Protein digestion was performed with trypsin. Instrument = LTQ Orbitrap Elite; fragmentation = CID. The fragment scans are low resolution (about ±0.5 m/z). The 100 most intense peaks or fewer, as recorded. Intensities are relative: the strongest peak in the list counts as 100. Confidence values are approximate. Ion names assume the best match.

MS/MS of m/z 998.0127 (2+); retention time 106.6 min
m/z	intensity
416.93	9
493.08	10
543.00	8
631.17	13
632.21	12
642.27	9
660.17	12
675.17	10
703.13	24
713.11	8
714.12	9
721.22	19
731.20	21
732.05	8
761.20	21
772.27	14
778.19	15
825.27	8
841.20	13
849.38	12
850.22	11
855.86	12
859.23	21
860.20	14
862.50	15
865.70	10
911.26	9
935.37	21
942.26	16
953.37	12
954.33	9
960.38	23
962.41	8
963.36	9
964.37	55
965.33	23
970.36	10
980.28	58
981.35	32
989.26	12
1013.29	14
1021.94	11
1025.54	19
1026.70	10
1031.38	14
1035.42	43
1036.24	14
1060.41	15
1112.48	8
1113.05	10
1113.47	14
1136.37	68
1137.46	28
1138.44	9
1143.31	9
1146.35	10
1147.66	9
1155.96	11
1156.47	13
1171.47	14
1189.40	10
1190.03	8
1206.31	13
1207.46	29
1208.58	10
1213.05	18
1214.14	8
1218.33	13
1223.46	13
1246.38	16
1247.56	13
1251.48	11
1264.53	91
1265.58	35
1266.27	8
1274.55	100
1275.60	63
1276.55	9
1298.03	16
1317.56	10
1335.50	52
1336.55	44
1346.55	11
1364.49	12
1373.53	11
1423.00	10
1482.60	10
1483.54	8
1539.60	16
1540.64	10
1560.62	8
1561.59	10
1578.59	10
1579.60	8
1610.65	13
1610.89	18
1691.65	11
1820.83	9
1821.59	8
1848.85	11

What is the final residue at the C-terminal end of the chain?
That is arginine (R).

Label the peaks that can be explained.
- y5, 631.17
- y6, 778.19
- y7, 849.38
- y8, 964.37
- y9, 1035.42
- y10, 1136.37
- y11, 1207.46
- y12, 1264.53
- y13, 1335.50
- y14, 1482.60
- y15, 1539.60
- y16, 1610.65
- b7, 660.17
- b8, 731.20
- b10, 859.23
- b11, 960.38
- b12, 1031.38
- b13, 1146.35
- b15, 1364.49
- b17, 1578.59
- b18, 1691.65
- b19, 1820.83
- y13-H2O, 1317.56
- b7-H2O, 642.27
- b10-H2O, 841.20
- b11-H2O, 942.26
- b12-H2O, 1013.29
- b15-H2O, 1346.55
- b17-H2O, 1560.62
- b8 isotope, 732.05
- b10 isotope, 860.20
- y8 isotope, 965.33
- y9 isotope, 1036.24
- y10 isotope, 1137.46
- y11 isotope, 1208.58
- y12 isotope, 1265.58
- y13 isotope, 1336.55
- y14 isotope, 1483.54
- y15 isotope, 1540.64
- b17 isotope, 1579.60

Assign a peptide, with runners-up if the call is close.
  GEVVAGFAGATADAFTLLER | 0.99

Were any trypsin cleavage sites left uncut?
Missed sites: 0.